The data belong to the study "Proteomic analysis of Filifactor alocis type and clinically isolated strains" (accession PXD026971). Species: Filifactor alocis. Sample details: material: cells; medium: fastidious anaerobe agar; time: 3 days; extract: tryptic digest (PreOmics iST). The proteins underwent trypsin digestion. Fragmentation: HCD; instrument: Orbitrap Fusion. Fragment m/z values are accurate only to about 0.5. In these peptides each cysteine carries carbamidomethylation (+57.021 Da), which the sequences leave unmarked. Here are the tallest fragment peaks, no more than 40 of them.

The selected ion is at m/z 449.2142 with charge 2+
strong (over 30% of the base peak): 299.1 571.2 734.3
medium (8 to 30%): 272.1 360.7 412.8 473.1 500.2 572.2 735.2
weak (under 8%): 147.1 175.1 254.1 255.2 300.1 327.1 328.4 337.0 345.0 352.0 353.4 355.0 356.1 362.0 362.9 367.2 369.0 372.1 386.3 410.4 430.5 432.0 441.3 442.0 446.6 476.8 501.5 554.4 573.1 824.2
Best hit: YYANNPR (prob. 99%)
Molecular formula: C40H56N12O12; Explained intensity: 66%; Bonds covered: 6 of 6; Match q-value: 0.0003; Stretches of unproven order: none
Marked peaks: {"571.2": "y5", "299.1": "a2", "734.3": "y6", "572.2": "y5 M+1", "735.2": "y6 M+1", "500.2": "y4", "272.1": "y2", "255.2": "y2-NH3", "327.1": "b2", "386.3": "y3", "175.1": "y1", "369.0": "y3-NH3", "254.1": "y2-H2O"}